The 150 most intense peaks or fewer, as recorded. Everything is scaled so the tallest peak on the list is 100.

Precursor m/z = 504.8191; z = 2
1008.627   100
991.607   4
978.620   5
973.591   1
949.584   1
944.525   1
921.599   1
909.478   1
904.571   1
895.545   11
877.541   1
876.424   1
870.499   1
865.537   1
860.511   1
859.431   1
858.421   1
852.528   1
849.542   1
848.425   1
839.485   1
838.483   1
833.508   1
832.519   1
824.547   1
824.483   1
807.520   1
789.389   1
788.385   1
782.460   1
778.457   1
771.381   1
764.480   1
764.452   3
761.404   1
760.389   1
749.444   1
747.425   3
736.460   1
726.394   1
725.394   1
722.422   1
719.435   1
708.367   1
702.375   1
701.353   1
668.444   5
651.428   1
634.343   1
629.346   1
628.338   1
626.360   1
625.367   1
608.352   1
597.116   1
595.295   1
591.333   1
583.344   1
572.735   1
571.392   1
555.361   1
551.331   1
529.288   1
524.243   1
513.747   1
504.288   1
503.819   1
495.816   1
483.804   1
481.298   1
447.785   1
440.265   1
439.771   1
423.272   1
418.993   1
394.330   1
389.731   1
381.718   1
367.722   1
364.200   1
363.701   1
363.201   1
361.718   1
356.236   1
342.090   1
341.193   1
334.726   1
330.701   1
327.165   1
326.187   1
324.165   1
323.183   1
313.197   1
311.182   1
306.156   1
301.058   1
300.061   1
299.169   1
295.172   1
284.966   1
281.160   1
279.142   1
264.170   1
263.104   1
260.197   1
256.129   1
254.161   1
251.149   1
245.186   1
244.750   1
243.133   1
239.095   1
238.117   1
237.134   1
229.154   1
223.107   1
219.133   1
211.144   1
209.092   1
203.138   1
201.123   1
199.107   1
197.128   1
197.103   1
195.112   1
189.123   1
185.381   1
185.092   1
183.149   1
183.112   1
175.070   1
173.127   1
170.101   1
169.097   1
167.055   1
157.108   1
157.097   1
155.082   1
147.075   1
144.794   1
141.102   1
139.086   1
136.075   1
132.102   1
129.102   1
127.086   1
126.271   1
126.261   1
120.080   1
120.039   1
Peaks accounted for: {"132.102": "y1", "157.097": "a2", "185.092": "b2", "245.186": "y2", "313.197": "a3", "323.183": "b3-18", "324.165": "b3-17", "334.726": "y6^2", "341.193": "b3", "495.816": "parent-18^2", "551.331": "b5", "571.392": "y5", "591.333": "b6-17", "608.352": "b6", "651.428": "y6-17", "668.444": "y6", "736.460": "a7", "747.425": "b7-17", "764.452": "b7", "807.520": "y7-17", "824.547": "y7", "849.542": "a8", "860.511": "b8-17", "877.541": "b8", "904.571": "y8-17", "921.599": "y8", "1008.627": "parent"}
Candidate: SPRPLGRLL (90%)
Formula: C45H81N15O11 | Matched intensity: 75% | Source protein: Suppressor APC domain-containing protein 2 (SAPCD2, Q86UD0) | Protein positions: 284-292 | Precursor neutral mass: 1007.624 Da | Residues whose order the peaks leave open: none

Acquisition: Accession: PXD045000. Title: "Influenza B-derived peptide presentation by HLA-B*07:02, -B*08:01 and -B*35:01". Biological source: Homo sapiens. Sample details: strain: C1R.B*07:02; material: B-lymphoblastoid cells; genotype: transfected with HLA-B*07:02; treatment: uninfected; extract: HLA class I peptides immunopurified with W6/32 antibody; fraction: pool 1. Digestion protocol: none (no protease). Acquired on Q Exactive.